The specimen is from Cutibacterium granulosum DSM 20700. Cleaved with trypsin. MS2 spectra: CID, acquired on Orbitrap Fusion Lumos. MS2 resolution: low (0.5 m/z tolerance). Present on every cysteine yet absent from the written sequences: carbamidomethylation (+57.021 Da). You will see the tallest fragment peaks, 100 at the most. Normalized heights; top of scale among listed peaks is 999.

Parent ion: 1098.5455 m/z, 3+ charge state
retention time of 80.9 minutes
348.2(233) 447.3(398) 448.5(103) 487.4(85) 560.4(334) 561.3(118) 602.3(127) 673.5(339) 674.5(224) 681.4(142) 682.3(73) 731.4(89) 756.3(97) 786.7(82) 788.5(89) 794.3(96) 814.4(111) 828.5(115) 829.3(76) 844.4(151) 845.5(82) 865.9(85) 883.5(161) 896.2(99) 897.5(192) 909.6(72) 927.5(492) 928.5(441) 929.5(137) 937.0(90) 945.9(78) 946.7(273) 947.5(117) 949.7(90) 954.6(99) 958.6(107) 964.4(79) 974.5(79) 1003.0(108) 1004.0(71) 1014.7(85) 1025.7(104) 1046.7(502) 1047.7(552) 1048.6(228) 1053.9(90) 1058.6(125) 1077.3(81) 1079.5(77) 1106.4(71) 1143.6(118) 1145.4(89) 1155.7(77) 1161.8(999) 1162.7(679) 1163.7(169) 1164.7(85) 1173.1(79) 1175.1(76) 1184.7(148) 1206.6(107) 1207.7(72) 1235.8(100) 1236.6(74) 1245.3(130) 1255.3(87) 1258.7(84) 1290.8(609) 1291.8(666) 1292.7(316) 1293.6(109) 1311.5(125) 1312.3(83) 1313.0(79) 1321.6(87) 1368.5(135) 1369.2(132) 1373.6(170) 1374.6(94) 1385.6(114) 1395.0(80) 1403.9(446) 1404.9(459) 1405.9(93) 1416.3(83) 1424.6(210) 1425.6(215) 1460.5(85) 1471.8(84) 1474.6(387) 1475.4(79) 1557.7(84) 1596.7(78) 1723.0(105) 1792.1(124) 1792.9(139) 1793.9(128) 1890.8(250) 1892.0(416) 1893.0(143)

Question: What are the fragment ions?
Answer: y3 = 348.2, y4 = 447.3, y5 = 560.4, y6 = 673.5, y7 = 786.7, y8 = 949.7, y9 = 1046.7, y10 = 1161.8, y11 = 1290.8, y12 = 1403.9, y18 2+ = 1025.7, b6 = 681.4, b7 = 828.5, b8 = 927.5, b10 = 1143.6, b12 = 1373.6, b17 = 1890.8, b17 2+ = 945.9, b21 2+ = 1173.1, y21-H2O 2+ = 1175.1, y26-H2O 2+ = 1471.8, b17-H2O 2+ = 937.0, y5 13C = 561.3, b6 13C = 682.3, y10 13C = 1162.7, b12 13C = 1374.6, y12 13C = 1404.9

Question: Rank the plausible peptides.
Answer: GYISPYFVTDTESMEAVLEDPYILIVNSK
Posterior probability: 99%

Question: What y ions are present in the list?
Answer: y3, y4, y5, y6, y7, y8, y9, y10, y11, y12 and y18.